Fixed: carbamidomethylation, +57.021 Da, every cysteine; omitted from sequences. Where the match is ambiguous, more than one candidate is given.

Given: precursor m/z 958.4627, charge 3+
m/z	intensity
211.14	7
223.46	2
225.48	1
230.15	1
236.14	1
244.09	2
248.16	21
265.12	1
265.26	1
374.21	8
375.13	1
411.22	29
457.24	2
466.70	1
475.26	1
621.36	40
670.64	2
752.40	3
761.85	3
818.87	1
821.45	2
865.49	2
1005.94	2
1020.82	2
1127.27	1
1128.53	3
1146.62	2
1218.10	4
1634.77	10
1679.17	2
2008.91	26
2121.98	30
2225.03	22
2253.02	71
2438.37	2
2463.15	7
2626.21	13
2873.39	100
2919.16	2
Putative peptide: MRSENNFRESQAAIMNELMPIYTK 0.90
Modified residues: none
Calculated mass: 2872.3670 Da
Error: -0.3 ppm
Cleavages seen: 6 of 23
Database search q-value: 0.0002
Source protein: Transcription regulator, TrmB (NVIE_007550, A0A060HHE0)
Location: 71-94
Fragment ions:
mz,ion
211.14,int PI
230.15,y2-H2O+
244.09,int EN
248.16,y2+
265.12,int YT
374.21,int PIY
375.13,int MNE
411.22,y3+
475.26,int PIYT
621.36,y5+
752.40,y6+
865.49,y7+
1634.77,b14+
2008.91,b17+
2121.98,b18+
2225.03,a19+
2253.02,b19+
2463.15,b21+
2626.21,b22+
2873.39,prec+

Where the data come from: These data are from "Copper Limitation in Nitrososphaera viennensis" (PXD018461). organism=Nitrososphaera viennensis EN76. The study examines how the soil ammonia-oxidizing archaeon Nitrososphaera viennensis responds to copper limitation induced by the chelator TETA. Transcriptomics compared copper-limited and copper-replete cultures. Proteomics covered only two copper-limited cultures harvested on day 13, with no control proteomes. Recorded for this sample: strain: EN76; material: cells; treatment: copper limitation (TETA chelator); time: 13 days; extract: TRIzol protein extract. Protease: trypsin. The measurements were made on Q Exactive Plus. Multiply charged fragments may be listed at their singly charged m/z, since the data were charge-deconvoluted.